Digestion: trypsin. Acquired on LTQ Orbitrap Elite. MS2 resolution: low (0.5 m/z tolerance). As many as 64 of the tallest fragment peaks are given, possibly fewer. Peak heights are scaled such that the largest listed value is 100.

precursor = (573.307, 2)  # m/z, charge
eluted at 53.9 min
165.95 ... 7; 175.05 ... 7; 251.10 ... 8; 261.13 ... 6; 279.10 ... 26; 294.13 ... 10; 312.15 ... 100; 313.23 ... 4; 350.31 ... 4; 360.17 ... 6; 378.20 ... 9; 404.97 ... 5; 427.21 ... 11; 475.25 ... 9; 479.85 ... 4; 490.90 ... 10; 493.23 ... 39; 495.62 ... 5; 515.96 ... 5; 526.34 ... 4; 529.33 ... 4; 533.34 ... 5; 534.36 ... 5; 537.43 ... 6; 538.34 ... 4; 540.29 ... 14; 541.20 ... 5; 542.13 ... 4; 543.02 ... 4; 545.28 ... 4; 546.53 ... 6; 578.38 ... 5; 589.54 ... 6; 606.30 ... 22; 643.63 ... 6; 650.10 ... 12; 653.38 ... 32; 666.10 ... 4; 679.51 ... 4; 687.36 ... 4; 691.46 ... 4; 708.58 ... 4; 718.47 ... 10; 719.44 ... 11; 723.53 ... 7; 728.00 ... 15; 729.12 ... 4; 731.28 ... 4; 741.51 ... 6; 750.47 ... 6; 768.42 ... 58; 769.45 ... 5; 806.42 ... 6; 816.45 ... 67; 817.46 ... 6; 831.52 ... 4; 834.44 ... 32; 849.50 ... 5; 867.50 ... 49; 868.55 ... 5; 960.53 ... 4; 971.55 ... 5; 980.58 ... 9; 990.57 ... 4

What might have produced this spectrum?
(fo)-HLVDLLDHR
Assignment confidence: 0.90

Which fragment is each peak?
175.05: y1, 251.10: a2, 261.13: b2-18, 279.10: b2, 294.13: y2-18, 312.15: y2, 350.31: a3, 360.17: b3-18, 378.20: b3, 427.21: y3, 475.25: b4-18, 490.90: y8^2, 493.23: b4, 540.29: y4, 541.20: y4 13C, 606.30: b5, 653.38: y5, 691.46: a6, 719.44: b6, 750.47: y6-18, 768.42: y6, 769.45: y6 13C, 806.42: a7, 816.45: b7-18, 817.46: b7-18 13C, 834.44: b7, 849.50: y7-18, 867.50: y7, 868.55: y7 13C, 971.55: b8, 980.58: y8

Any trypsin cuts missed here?
There are none.

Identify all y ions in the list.
y1, y2, y3, y4, y5, y6, y7 and y8.

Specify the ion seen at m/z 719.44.
mz=719.44; ion=b6; description=the first 6 residues (HLVDLL), charge 1+